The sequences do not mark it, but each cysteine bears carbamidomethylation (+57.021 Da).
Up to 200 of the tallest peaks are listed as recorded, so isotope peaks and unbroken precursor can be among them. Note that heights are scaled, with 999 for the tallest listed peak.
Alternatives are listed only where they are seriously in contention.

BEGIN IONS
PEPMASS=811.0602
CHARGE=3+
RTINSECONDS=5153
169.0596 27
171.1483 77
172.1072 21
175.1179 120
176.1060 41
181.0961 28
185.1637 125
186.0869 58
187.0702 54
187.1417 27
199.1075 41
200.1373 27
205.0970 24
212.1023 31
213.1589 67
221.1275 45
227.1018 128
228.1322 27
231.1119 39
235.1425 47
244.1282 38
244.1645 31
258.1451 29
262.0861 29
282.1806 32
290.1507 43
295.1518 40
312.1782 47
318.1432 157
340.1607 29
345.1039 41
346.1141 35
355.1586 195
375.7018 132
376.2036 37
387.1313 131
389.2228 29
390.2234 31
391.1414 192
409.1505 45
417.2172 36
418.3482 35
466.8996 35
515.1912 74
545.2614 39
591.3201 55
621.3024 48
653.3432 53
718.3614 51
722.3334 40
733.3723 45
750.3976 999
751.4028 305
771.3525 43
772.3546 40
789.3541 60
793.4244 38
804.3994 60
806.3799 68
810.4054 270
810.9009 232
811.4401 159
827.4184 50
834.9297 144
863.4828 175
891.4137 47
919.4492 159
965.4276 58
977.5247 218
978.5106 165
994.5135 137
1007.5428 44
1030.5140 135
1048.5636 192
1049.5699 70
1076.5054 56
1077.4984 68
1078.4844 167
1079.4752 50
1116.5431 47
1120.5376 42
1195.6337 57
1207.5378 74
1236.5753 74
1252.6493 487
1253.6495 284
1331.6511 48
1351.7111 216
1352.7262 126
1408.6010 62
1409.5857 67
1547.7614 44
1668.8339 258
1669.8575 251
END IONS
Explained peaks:
175.1179,y1+
312.1782,y2+
653.3432,y5+
750.3976,y6+
375.7018,y6++
863.4828,y7+
977.5247,y8+
1048.5636,y9+
1195.6337,y10+
1252.6493,y11+
1351.7111,y12+
1668.8339,y15+
834.9297,y15++
409.1505,b3+
295.1518,y2-NH3+
733.3723,y6-NH3+
231.1119,b2-H2O+
391.1414,b3-H2O+
221.1275,a2+
186.0869,int AN
199.1075,int PE-CO
200.1373,int NL-CO
205.0970,int GF
212.1023,int PN
227.1018,int PE
228.1322,int NL
262.0861,int TC
318.1432,int PGY
340.1607,int PNQ
355.1586,int PEQ
387.1313,int CPE
515.1912,int CPEQ
621.3024,int PGYVGF
376.2036,y6++ 13C
751.4028,y6+ 13C
1049.5699,y9+ 13C
1253.6495,y11+ 13C
1352.7262,y12+ 13C
Likeliest peptide: FTCPEQPGYVGFANLPNQVHR - very strong
PTMs: only the fixed ones
Elemental formula: C109H159N31O31S
Precursor error: +2.0 ppm
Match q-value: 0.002
Protein: SEPT2 (MEDL_3135, A0A8S3PX86)
Location: 268-288
Neutral mass: 2430.159 Da

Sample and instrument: Species: Mytilus edulis. Experimental condition: material: digestive gland mitochondria; extract: phosphoprotein enrichment; treatment: normoxic control. Enzymatic digestion was performed using trypsin. Data were collected on Q Exactive.